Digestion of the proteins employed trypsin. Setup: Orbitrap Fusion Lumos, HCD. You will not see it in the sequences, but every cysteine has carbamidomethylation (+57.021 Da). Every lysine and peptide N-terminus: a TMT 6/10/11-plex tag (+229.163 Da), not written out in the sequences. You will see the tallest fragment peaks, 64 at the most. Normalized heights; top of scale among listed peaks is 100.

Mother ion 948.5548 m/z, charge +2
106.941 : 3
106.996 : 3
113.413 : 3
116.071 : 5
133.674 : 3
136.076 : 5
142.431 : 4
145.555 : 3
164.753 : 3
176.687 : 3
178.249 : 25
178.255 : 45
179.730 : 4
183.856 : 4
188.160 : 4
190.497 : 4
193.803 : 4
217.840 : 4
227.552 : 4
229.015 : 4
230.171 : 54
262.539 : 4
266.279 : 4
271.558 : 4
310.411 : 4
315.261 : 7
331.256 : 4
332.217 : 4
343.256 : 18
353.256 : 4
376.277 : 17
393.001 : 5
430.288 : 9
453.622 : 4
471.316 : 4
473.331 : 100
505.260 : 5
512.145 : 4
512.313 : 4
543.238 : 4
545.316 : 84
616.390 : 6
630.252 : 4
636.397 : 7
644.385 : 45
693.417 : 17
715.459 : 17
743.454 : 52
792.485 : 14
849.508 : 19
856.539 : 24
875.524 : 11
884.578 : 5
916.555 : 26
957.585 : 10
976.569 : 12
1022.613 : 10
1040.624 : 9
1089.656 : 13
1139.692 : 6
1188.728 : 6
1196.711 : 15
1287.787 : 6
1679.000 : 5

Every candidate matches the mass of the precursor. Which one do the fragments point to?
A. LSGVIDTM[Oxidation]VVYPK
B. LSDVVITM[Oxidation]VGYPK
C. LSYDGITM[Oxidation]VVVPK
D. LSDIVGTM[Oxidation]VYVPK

Select B (LSDVVITM[Oxidation]VGYPK). The number of matched b and y ions is 5 for A, 12 for B, 5 for C and 5 for D.

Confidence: confident, 99%
Fragment annotation: 473.331: y2 | 545.316: b3 | 230.171: whole tag | 743.454: b5 | 644.385: b4 | 916.555: precursor-CH4SO 2+ | 856.539: b6 | 343.256: b1 | 376.277: y1 | 693.417: y4 | 715.459: a5 | 1196.711: b10-CH4SO | 792.485: y5 | 1089.656: y8-CH4SO | 976.569: y7-CH4SO | 875.524: y6-CH4SO | 957.585: b7 | 430.288: b2 | 1040.624: b8-CH4SO | 636.397: y3 | 315.261: a1 | 616.390: a4 | 1139.692: b9-CH4SO | 1287.787: y10-CH4SO | 1188.728: y9-CH4SO | 136.076: Y immonium